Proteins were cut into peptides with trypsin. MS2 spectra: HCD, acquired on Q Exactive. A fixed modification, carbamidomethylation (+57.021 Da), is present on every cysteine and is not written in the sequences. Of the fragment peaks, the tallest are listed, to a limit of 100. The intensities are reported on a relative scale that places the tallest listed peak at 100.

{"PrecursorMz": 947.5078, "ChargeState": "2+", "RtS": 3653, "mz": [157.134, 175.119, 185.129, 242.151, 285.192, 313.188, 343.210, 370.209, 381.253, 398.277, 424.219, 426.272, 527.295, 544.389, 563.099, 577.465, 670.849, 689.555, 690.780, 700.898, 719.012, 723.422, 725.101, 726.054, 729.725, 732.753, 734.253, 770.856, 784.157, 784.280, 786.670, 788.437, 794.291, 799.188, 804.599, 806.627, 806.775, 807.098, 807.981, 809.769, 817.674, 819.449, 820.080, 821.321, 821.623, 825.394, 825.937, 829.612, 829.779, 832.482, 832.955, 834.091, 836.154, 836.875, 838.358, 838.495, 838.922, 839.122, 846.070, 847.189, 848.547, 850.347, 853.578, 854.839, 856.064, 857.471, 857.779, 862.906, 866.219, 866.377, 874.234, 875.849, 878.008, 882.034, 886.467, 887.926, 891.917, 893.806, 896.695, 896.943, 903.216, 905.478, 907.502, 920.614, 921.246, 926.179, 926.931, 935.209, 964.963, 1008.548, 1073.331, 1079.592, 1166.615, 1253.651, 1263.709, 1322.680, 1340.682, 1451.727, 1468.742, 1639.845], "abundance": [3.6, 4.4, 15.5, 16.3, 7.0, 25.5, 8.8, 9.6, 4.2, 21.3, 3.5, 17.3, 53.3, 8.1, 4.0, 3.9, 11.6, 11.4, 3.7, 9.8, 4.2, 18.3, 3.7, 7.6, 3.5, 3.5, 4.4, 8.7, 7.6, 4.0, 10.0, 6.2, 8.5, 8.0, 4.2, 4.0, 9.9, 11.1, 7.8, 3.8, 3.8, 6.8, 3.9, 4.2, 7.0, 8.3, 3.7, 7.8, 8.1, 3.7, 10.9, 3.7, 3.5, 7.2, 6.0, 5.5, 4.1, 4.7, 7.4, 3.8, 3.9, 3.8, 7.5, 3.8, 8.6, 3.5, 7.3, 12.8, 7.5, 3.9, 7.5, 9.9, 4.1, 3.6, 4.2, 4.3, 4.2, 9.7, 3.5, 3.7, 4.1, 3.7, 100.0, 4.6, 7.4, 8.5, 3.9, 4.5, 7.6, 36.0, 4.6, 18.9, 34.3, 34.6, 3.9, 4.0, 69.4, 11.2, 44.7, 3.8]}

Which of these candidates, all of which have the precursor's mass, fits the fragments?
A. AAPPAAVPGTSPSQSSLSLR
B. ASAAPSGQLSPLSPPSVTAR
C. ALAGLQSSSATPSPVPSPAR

(C)
Matched b and y ion counts: 1 for A, 2 for B and 16 for C.

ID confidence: very strong, 98%
Peak identities: y1 = 175.119, y3 = 343.210, y5 = 527.295, y7 = 723.422, y9 = 907.502, y10 = 1008.548, y11 = 1079.592, y12 = 1166.615, y13 = 1253.651, y14 = 1340.682, y14++ = 670.849, y15 = 1468.742, b2 = 185.129, b4 = 313.188, b5 = 426.272, b10 = 886.467, y14-H2O = 1322.680, y15-NH3 = 1451.727, a2 = 157.134, a4 = 285.192, a5 = 398.277, LQ internal = 242.151, AGLQ internal = 370.209